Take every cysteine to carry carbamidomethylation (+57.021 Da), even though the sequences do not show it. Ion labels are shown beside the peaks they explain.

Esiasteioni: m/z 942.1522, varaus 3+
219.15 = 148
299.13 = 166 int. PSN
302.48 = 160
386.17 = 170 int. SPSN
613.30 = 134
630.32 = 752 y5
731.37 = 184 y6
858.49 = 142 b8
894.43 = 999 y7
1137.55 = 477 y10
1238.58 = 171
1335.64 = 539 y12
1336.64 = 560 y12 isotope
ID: TDKTTVLVFVSPSNPTGSVYTPEQTR, strong, 90%
Mods: none
Molecular formula: C124H198N32O43
Neutral mass: 2823.435 Da
Residues whose order the peaks leave open: T1-V8, F9-N14, P15-T16, G17-V19, P22-R26

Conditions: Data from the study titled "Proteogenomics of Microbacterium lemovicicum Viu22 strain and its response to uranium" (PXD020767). This one is from Microbacterium sp. LEw-1055. Sample details: strain: Viu22. The enzyme used for digestion was trypsin. The data come from Q Exactive HF.